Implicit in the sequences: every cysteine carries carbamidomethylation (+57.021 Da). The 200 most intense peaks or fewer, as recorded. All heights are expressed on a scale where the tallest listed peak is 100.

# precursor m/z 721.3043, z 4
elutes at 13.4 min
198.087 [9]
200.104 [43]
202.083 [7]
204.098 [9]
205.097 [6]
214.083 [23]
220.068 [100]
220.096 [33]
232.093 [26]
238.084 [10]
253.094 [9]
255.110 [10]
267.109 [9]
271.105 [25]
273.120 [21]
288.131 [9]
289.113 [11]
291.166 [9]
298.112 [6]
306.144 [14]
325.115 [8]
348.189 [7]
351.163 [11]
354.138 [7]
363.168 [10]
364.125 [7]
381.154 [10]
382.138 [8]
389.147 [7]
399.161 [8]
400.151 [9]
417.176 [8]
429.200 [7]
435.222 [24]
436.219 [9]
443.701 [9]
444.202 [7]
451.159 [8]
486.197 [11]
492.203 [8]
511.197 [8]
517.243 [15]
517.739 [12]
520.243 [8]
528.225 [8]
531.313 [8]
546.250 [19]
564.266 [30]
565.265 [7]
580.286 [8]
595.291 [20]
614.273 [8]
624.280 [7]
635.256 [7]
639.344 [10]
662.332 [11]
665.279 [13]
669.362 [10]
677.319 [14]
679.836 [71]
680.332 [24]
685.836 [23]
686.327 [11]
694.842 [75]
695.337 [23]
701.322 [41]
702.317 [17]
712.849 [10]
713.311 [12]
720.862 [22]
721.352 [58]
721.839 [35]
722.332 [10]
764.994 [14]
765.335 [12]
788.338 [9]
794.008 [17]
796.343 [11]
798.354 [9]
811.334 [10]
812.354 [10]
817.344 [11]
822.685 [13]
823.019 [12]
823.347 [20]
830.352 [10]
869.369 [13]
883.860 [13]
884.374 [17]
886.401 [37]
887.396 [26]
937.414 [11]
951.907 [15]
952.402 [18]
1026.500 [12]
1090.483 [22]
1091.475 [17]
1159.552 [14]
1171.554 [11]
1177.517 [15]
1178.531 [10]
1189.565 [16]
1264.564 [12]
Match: SGSGQSSGFGQHGSGS(+27.99)GQSSGFGQHESGSGK (0.40); or SGSGQSSGFGQHGS(+27.99)GSGQSSGFGQHESGSGK (0.20); or SGSGQSS(+27.99)GFGQHGSGSGQSSGFGQHESGSGK (0.15); or SGSGQSSGFGQHGSGSGQS(+27.99)SGFGQHESGSGK (0.05)
Assigned peaks for the leading candidate:
- 701.322: y7
- 886.401: y9
- 564.266: y6
- 232.093: b3
- 271.105: b4-H2O
- 435.222: y5
- 214.083: b3-H2O
- 1090.483: y11
- 273.120: internal SGQ
- 823.347: y26 3+ iso2
- 546.250: y6-H2O
- 952.402: y20 2+ iso1
- 884.374: y28 3+
- 951.907: y20 2+
- 1177.517: y12
- 517.243: y10 2+
- 869.369: y9-NH3
- 822.685: y26 3+
- 1264.564: y13
- 823.019: y26 3+ iso1
- 351.163: y7 2+
- 486.197: b6-H2O
- 289.113: b4
- 811.334: y17 2+
- 255.110: internal SGQ-H2O
- 812.354: y8-NH3
- 400.151: b5-NH3
- 291.166: y3
- 443.701: y9 2+
- 204.098: a3
- 399.161: b5-H2O
- 417.176: b5
- 202.083: internal GSG
- 348.189: y4
- 444.202: y9 2+ iso1
- 624.280: y13-NH3 2+
- 354.138: internal HES
- 565.265: y6 iso1

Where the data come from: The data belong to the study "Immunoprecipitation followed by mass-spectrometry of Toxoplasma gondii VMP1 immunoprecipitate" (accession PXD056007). organism=Toxoplasma gondii RH. Sample conditions: strain: RH TIR1; material: tachyzoites grown in human foreskin fibroblasts; genotype: parental (RHTIR1); treatment: no auxin (IAA); time: 48 h post-infection; extract: anti-HA immunoprecipitate. Proteins were proteolysed with trypsin. MS/MS on Q Exactive HF, fragmentation by HCD.